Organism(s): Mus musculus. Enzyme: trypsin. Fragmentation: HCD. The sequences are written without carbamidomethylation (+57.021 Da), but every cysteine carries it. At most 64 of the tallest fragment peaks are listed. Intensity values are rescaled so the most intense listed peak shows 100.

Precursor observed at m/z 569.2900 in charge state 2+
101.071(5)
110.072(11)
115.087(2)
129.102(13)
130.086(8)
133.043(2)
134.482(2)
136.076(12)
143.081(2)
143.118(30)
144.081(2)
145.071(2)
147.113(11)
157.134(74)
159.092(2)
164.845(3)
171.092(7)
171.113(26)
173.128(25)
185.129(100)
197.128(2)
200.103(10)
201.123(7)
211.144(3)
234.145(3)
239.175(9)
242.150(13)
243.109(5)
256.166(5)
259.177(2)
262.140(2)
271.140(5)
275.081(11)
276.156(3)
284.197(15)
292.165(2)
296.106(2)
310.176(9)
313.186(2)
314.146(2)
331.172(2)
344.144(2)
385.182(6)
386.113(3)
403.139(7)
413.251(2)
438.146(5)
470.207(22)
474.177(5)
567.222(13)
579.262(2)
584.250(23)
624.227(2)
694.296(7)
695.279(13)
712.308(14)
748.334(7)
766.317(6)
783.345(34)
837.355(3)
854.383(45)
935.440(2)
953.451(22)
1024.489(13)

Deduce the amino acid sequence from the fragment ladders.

Given a precursor m/z of 569.2900 and a charge of 2+, the neutral mass equals 1136.565 Da.

y series (read from the C-terminus; start 19.018, water plus a proton):
y1 147.113: +128.095 = K
y2 310.176: +163.063 = Y
y3 470.207: +160.031 = C(+57.02)
y4 584.250: +114.043 = N
y5 712.308: +128.058 = Q
y6 783.345: +71.037 = A
y7 854.383: +71.038 = A
y8 953.451: +99.068 = V
y9 1024.489: +71.038 = A
The last y ion falls 113.08 short of MH+, which corresponds to L/I

b ladder from the N-terminus, baseline proton = 1.007:
b2 185.129: +184.122 = perhaps A + L/I (order unknown)
b3 284.197: +99.068 = V

The peptide that matches is IAVAAQNCYK, with a calculated mass of 1136.565 Da. Note that the steps do not separate L from I.

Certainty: 0.99
What each peak is:
101.07  imm(Q)
115.09  internal-AA-CO
129.10  y1-H2O
130.09  y1-NH3
133.04  imm(C(cam))
136.08  imm(Y)
143.08  internal-AA
143.12  internal-AV-CO
147.11  y1
157.13  a2
171.11  internal-AV
185.13  b2
200.10  internal-AQ
242.15  internal-AVA
243.11  internal-QN
271.14  internal-AAQ
275.08  internal-NC
284.20  b3
292.17  y2-H2O
310.18  y2
313.19  internal-AVAA
314.15  internal-AQN
385.18  internal-AAQN
403.14  internal-QNC
438.15  internal-NCY
470.21  y3
474.18  internal-AQNC
567.22  y4-NH3
584.25  y4
695.28  y5-NH3
712.31  y5
766.32  y6-NH3
783.35  y6
837.36  y7-NH3
854.38  y7
953.45  y8
1024.49  y9